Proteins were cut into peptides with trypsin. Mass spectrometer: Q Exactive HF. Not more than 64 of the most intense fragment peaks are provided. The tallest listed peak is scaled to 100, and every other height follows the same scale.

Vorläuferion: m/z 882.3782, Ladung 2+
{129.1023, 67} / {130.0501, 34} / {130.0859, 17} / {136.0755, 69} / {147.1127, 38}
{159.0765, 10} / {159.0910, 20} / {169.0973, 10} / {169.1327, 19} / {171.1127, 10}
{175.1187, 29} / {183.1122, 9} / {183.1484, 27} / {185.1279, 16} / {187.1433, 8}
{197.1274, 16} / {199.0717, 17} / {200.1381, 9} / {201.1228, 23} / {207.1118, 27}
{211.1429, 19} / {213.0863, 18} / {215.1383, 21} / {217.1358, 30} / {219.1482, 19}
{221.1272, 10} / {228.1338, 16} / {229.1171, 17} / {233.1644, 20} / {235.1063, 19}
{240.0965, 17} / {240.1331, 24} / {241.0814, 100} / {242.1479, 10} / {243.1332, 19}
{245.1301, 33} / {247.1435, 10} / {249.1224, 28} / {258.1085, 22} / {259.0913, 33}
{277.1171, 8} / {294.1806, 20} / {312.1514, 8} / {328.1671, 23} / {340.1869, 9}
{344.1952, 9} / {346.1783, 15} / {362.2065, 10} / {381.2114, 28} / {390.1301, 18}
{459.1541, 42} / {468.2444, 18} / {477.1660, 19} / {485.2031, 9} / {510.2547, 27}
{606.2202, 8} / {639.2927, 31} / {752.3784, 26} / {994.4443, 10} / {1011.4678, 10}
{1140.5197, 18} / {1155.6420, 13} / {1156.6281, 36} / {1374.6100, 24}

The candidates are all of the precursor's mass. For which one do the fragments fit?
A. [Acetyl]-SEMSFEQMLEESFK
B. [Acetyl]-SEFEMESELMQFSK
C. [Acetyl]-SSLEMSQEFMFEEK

Option: A; peptide: [Acetyl]-SEMSFEQMLEESFK.

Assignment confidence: confident
Peaks accounted for:
* 147.1127 = y1+
* 294.1806 = y2+
* 381.2114 = y3+
* 510.2547 = y4+
* 639.2927 = y5+
* 752.3784 = y6+
* 1011.4678 = y8+
* 1140.5197 = y9+
* 1374.6100 = y11+
* 130.0501 = b1+
* 259.0913 = b2+
* 390.1301 = b3+
* 477.1660 = b4+
* 129.1023 = y1-H2O+
* 130.0859 = y1-NH3+
* 994.4443 = y8-NH3+
* 241.0814 = b2-H2O+
* 459.1541 = b4-H2O+
* 606.2202 = b5-H2O+